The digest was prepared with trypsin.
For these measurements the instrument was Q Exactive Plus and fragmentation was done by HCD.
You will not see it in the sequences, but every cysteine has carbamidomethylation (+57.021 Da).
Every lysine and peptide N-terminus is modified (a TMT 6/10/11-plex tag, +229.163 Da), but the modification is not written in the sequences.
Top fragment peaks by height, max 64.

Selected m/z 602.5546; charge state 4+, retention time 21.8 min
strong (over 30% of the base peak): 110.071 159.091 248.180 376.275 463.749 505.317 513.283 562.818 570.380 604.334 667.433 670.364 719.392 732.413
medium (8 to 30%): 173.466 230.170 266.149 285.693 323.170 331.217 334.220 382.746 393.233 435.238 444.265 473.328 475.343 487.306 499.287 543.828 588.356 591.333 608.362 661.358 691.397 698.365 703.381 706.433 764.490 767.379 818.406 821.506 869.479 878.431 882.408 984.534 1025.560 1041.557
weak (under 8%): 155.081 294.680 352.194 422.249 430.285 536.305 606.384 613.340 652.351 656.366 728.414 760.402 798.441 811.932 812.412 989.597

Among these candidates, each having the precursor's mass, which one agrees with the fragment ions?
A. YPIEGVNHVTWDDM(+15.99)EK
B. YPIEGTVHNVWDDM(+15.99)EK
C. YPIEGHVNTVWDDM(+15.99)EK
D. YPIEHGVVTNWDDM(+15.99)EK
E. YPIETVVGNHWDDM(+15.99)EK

Pick D, YPIEHGVVTNWDDM(+15.99)EK. Matched b and y ions per candidate: 9 for A, 9 for B, 12 for C, 15 for D and 9 for E.

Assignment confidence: near certain, 99%
Fragment assignments: immonium H = 110.071, immonium W = 159.091, intact tag = 230.170, y1 = 376.275, b1 = 393.233, b5^2 = 435.238, b6^2 = 463.749, y2-18 = 487.306, y2 = 505.317, b7^2 = 513.283, b8^2 = 562.818, y3-64 = 588.356, b9-18^2 = 604.334, b9^2 = 613.340, y3 = 652.351, b10-18^2 = 661.358, b10^2 = 670.364, y4-64 = 703.381, b4 = 732.413, y4 = 767.379, y5-64 = 818.406, b13^2 = 878.431, y5 = 882.408, b7 = 1025.560
Apparently also in the isolation window: VDFQPPAGPPPPK, 3+, precursor 602.35. Ions: b2 = 444.265, y2 = 473.328, y3 = 570.380, b3 = 591.333, y4 = 667.433, b4 = 719.392, y5 = 764.490, y6 = 821.506, b7 = 984.534, y8 = 989.597, b8 = 1041.557